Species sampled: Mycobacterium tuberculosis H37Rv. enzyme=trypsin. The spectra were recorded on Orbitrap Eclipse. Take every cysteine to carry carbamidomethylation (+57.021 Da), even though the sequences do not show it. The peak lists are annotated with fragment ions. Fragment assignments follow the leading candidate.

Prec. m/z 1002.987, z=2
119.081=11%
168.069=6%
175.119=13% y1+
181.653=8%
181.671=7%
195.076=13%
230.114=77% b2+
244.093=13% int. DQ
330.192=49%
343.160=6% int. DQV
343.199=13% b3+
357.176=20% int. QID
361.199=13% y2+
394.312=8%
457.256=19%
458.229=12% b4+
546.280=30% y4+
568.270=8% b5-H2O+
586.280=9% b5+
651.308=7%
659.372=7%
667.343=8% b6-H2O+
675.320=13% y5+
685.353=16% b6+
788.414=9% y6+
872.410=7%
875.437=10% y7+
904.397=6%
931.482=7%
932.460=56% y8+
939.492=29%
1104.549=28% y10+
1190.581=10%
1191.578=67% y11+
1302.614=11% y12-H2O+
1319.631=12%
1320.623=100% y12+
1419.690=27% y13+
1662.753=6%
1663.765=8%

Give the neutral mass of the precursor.
The m/z less the proton mass (1.00728), all multiplied by 2, is 2003.959 Da.

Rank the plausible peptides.
- TQIDQVESTAGSLQ(deam)GQWR [98%]

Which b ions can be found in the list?
b2, b3, b4, b5 and b6.

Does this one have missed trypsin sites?
Zero.

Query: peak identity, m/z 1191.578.
Assignment for m/z 1191.578: y11+, i.e. the last 11 residues (STAGSLQGQWR), charge 1+.

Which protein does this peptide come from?
ESAT-6-like protein EsxB (esxB, P9WNK5), residues 27 to 44.